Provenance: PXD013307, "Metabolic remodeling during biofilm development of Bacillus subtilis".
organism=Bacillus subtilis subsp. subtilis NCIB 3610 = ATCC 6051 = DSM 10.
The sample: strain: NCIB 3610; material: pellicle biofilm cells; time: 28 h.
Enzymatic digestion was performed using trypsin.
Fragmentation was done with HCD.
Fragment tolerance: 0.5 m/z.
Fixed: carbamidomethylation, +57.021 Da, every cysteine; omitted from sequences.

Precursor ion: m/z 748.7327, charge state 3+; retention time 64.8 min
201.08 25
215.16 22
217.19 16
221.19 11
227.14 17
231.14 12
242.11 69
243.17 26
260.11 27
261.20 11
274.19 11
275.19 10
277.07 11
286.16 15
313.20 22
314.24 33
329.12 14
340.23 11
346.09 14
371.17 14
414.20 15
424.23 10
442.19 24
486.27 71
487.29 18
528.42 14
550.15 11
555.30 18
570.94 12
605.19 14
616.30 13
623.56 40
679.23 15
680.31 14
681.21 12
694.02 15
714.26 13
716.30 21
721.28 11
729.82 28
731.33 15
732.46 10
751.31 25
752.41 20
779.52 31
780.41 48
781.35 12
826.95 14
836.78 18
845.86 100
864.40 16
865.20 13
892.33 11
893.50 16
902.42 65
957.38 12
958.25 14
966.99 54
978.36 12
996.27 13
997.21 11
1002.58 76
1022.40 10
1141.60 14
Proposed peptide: AGIAEIMTAMDYLIKHPEIK [99%]
Mods: none; Molecular formula: C101H166N24O29S2; Error: +3.1 ppm; Bonds covered: 12 of 19; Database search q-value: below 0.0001; From protein: Peptidase T (pepT, P55179); Location: 145-164; Observed mass: 2243.176 Da; Order taken from the database: A1-I3, M10-D11, Y12-L13, K15-H16, P17-E18, I19-K20
Peaks accounted for:
201.08 25 none
215.16 22 none
217.19 16 none
221.19 11 none
227.14 17 none
231.14 12 none
242.11 69 b3
243.17 26 none
260.11 27 y2
261.20 11 none
274.19 11 none
275.19 10 none
277.07 11 none
286.16 15 none
313.20 22 b4
314.24 33 none
329.12 14 none
340.23 11 none
346.09 14 none
371.17 14 y3-H2O
414.20 15 a5
424.23 10 b5-H2O
442.19 24 b5
486.27 71 y4
487.29 18 y4 13C
528.42 14 none
550.15 11 none
555.30 18 b6
570.94 12 y9^2
605.19 14 none
616.30 13 none
623.56 40 none
679.23 15 none
680.31 14 none
681.21 12 none
694.02 15 y11^2
714.26 13 none
716.30 21 none
721.28 11 none
729.82 28 y12^2
731.33 15 none
732.46 10 none
751.31 25 y6
752.41 20 none
779.52 31 none
780.41 48 y13^2
781.35 12 none
826.95 14 none
836.78 18 none
845.86 100 y14^2
864.40 16 y7
865.20 13 none
892.33 11 none
893.50 16 none
902.42 65 y15^2
957.38 12 none
958.25 14 none
966.99 54 y16^2
978.36 12 none
996.27 13 none
997.21 11 none
1002.58 76 none
1022.40 10 none
1141.60 14 none